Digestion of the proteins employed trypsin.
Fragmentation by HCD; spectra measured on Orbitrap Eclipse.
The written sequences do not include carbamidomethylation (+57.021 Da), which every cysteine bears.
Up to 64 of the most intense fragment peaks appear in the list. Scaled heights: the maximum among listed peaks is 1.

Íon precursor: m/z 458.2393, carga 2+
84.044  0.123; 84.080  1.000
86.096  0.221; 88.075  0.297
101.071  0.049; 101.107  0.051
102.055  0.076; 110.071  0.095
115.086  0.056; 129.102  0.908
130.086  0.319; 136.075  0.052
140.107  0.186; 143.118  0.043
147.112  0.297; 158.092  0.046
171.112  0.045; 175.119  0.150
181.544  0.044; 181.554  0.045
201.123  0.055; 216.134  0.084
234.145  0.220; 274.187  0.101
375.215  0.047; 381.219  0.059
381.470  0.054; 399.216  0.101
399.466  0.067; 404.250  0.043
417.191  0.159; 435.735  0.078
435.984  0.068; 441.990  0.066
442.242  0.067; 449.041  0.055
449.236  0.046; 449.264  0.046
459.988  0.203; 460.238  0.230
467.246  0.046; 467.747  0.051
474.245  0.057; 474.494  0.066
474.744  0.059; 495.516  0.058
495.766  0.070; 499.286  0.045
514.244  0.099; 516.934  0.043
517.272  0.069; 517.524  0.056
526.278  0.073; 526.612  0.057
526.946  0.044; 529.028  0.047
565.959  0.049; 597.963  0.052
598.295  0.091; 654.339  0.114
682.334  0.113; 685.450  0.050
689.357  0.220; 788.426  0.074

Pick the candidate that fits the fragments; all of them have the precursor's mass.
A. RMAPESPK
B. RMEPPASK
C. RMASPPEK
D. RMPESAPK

RMEPPASK, choice B. Matched b and y ions stand at 2 for A, 6 for B, 1 for C and 2 for D.

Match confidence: 98%
Ion assignments: 147.112: y1, 234.145: y2, 499.286: y5, 417.191: b3, 514.244: b4, 682.334: b6, 129.102: y1-H2O, 130.086: y1-NH3, 216.134: y2-H2O, 654.339: a6, 449.236: precursor-H2O++, 84.044: imm(E-H2O), 84.080: imm(K-NH3), 101.107: imm(K), 102.055: imm(E)